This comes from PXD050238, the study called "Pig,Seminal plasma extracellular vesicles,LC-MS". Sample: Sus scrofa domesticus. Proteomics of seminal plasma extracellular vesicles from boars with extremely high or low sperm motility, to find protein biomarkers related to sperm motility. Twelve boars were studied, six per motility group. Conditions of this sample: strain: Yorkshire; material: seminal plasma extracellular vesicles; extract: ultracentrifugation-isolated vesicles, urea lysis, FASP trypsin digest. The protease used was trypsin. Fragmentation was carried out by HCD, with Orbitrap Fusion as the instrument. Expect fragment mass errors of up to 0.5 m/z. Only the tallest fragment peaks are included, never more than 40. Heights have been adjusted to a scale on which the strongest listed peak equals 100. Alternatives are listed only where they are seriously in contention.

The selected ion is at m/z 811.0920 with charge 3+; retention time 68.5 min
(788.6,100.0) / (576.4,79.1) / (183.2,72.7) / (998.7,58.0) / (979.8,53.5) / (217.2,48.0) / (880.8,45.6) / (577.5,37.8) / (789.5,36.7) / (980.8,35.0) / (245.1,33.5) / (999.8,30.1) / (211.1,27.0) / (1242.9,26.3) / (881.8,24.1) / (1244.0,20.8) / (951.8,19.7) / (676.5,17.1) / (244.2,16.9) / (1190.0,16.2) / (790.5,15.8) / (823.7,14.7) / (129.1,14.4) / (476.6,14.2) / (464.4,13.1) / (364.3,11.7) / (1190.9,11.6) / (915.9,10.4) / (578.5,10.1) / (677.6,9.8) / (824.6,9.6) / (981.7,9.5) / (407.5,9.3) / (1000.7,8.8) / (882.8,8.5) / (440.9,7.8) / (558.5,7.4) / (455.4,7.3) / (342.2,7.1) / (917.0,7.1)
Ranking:
1. AVVHGIVM(+15.99)GVPIPFPIPDPDGC(+57.02)K - 0.99
Mods: oxidation on M8 and carbamidomethylation on C22; Formula: C111H175N27O30S2; Precursor error: +4.2 ppm; Explained intensity: 65%; Cleavages seen: 11 of 22; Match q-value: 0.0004; Order not fixed by the main ion series: A1-H4, I6-V7, P11-I12, P13-F14, P15-I16, P17-D18, P19-D20, G21-K23
Peak assignments: 788.6 y7, 576.4 y5, 998.7 y9, 979.8 b10, 880.8 b9, 789.5 y7 M+1, 980.8 b10 M+1, 999.8 y9 M+1, 1242.9 y11, 881.8 b9 M+1, 1244.0 y11 M+1, 951.8 a10, 676.5 b7, 1190.0 b12, 823.7 b8, 464.4 b5, 364.3 y3, 1190.9 b12 M+1, 677.6 b7 M+1, 824.6 b8 M+1, 407.5 b4, 440.9 b9++, 558.5 y5-H2O